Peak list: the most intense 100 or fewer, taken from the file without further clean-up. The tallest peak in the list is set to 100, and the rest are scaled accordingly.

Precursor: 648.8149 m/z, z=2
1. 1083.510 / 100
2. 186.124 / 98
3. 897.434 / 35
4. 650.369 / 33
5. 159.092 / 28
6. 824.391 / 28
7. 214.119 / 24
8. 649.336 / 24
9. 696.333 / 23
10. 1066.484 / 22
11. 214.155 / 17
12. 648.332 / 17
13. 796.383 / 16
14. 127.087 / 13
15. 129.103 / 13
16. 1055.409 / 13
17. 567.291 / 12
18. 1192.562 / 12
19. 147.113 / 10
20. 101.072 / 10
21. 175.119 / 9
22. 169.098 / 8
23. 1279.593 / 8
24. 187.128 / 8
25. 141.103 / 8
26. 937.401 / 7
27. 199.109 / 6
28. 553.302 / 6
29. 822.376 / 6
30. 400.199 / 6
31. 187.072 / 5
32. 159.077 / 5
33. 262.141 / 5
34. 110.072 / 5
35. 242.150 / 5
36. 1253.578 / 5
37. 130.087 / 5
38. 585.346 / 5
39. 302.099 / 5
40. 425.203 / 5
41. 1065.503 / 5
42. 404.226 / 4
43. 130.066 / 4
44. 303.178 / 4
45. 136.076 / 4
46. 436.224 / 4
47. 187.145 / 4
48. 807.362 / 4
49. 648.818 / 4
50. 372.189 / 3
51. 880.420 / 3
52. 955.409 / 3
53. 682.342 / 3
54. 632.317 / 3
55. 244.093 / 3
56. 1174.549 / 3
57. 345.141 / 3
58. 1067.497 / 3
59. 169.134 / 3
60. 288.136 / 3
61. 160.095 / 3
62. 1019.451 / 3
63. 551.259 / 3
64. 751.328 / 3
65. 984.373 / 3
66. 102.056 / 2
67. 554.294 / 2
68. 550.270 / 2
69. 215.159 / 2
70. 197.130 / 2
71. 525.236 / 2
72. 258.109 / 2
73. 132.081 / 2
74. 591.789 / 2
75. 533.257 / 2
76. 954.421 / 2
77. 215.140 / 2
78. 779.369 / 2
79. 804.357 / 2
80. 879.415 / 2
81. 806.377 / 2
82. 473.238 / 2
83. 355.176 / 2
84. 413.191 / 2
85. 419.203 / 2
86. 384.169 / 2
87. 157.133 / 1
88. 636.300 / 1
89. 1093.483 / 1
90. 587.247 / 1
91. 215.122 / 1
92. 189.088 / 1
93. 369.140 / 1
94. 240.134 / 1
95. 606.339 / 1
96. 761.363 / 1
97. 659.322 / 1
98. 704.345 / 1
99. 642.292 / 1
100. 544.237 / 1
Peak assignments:
| m/z | ion |
|---|---|
| 1083.510 | y8 |
| 186.124 | a2 |
| 897.434 | y7 |
| 159.092 | imm. W |
| 214.119 | b2 |
| 1066.484 | y8-NH3 |
| 796.383 | y6 |
| 129.103 | y1-H2O |
| 147.113 | y1 |
| 187.128 | a2 isotope |
| 553.302 | y4 |
| 400.199 | b3 |
| 262.141 | y2 |
| 130.087 | y1-NH3 |
| 425.203 | y3 |
| 1065.503 | y8-H2O |
| 136.076 | imm. Y |
| 648.818 | precursor^2+ |
| 372.189 | internal-NEK |
| 682.342 | y5 |
| 244.093 | internal-NE |
| 345.141 | internal-TNE |
| 288.136 | internal-WT |
| 160.095 | imm. W isotope |
| 102.056 | imm. E |
| 591.789 | y9^2+ |
| 533.257 | y8-H2O^2+ |
| 879.415 | y7-H2O |
| 473.238 | internal-TNEK |
| 215.122 | b2 isotope |
Proposed peptide: NVWTNEKYDK
Conf.: very high, 99%
Monoisotopic mass: 1295.6146 Da
Precursor error: +0.5 ppm
Share of listed intensity explained: 52%
Backbone bonds with an ion: 9 of 9

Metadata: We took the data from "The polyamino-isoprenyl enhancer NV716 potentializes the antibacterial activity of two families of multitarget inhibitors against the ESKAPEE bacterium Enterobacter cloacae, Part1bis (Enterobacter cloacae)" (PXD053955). Sample: Enterobacter cloacae. Sample details: strain: ATCC 23355; material: cell lysate; extract: streptavidin enrichment of click-labelled proteins. The protease used was trypsin. Acquisition was done on Q Exactive Plus. Where isotope peaks gave a fragment's charge, it was converted to its singly charged m/z.